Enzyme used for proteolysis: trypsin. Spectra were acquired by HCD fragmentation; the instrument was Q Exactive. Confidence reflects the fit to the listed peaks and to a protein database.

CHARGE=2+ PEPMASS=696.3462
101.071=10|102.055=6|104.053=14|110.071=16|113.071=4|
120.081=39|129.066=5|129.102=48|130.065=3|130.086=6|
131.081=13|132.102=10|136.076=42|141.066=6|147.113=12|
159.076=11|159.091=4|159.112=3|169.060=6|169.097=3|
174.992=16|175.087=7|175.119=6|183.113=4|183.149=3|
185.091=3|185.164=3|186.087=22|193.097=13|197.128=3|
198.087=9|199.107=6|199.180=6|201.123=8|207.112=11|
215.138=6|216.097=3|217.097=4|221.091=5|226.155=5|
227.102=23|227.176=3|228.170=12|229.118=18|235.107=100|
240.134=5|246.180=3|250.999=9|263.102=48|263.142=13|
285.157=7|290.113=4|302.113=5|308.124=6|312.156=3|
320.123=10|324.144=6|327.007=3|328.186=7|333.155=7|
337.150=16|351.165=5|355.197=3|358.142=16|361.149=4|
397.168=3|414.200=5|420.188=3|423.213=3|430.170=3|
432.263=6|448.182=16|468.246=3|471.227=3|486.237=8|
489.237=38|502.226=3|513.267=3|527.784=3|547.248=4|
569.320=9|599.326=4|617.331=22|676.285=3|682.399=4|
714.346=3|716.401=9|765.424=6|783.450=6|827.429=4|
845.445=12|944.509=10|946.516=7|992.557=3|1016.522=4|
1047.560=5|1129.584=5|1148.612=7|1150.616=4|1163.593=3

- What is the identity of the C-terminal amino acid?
  L/I = leucine or isoleucine.

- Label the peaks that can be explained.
  132.102 y1 +I, 263.142 y2 +M, 489.237 y4 +PE, 617.331 y5 +K, 716.401 y6 +V, 845.445 y7 +E, 944.509 y8 +V, 1129.584 y10 +GQ, 263.102 b2 +DF, 320.123 b3 +G, 448.182 b4 +Q, 547.248 b5 +V, 471.227 y4-18, 599.326 y5-18, 827.429 y7-18, 527.784 y9-18^2, 302.113 b3-18, 430.170 b4-18, 235.107 a2, 420.188 a4, 285.157 int GQV, 328.186 int VEV, 333.155 int FGQ, 355.197 int KPE, 358.142 int PEM, 414.200 int GQVE, 486.237 int KPEM, 101.071 immonium Q, 102.055 immonium E, 104.053 immonium M, 120.081 immonium F

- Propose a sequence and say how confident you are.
  DFGQVEVKPEMI
Match confidence: confident, 99%

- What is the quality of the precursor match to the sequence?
  Calculation gives m/z 696.3474, hence an error of -1.7 ppm.